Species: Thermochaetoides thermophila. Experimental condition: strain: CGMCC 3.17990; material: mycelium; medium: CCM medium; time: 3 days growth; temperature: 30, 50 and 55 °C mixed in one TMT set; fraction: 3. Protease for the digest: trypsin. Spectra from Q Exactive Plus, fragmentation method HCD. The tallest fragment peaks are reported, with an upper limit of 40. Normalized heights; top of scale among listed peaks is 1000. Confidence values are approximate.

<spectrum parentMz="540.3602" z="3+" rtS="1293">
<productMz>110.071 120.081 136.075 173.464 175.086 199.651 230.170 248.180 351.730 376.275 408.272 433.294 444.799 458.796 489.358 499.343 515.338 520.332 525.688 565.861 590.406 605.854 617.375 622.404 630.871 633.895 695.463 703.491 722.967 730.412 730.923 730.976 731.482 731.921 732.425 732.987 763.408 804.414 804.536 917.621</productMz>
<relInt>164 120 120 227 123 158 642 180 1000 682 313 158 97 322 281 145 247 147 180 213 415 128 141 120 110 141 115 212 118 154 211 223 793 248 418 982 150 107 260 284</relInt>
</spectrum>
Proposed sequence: (tmt)-K(tmt)DITLTLK(tmt), 99%
PTMs: a TMT 6/10/11-plex tag on the N-terminus, a TMT 6/10/11-plex tag on K1 and a TMT 6/10/11-plex tag on K8
Elemental formula: C66[13C]12H138N13[15N]3O19
Theoretical neutral mass: 1618.0638 Da
Explained intensity: 46%
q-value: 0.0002
From protein: Fimbrin (CTHT_0045270, G0S9B9)
Protein's organism: Chaetomium thermophilum
Residues whose order the peaks leave open: K1-D2
Explained peaks: [(230.170, "intact tag"), (351.730, "b2(2+)"), (376.275, "y1"), (408.272, "b3(2+)"), (458.796, "b4(2+)"), (489.358, "y2"), (515.338, "b5(2+)"), (565.861, "b6(2+)"), (590.406, "y3"), (622.404, "b7(2+)"), (703.491, "y4"), (804.536, "y5"), (917.621, "y6")]